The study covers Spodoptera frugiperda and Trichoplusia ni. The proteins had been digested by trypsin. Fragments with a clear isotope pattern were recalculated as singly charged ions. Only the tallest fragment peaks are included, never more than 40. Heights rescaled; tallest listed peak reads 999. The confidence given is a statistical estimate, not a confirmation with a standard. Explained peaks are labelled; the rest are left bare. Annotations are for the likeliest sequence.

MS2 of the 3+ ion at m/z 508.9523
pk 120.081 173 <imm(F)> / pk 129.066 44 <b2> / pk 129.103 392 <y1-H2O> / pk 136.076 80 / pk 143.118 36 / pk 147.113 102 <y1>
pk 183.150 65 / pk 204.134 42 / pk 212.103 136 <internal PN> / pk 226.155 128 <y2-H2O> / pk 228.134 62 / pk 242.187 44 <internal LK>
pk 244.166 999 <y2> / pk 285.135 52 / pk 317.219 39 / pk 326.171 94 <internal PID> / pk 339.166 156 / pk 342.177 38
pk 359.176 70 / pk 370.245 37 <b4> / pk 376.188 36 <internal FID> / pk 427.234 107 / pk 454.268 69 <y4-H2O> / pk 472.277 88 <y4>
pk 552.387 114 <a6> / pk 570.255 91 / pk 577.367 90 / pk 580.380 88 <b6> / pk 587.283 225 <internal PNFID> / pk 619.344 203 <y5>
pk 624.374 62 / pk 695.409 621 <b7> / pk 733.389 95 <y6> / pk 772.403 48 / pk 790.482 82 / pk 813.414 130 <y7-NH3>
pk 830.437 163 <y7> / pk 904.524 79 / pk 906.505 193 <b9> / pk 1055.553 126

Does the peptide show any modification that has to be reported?
No reportable modification.

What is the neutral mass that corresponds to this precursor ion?
1523.835 Da; that is (m/z − 1.00728) times 3.

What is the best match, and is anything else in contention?
AGLKPIDPNFIDPK 0.99

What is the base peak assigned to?
That's y2 at m/z 244.166, in other words the last 2 residues (PK), charge 1+.

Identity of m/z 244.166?
It is y2 at m/z 244.166: the last 2 residues (PK), charge 1+.

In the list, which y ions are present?
y1, y2, y4, y5, y6 and y7.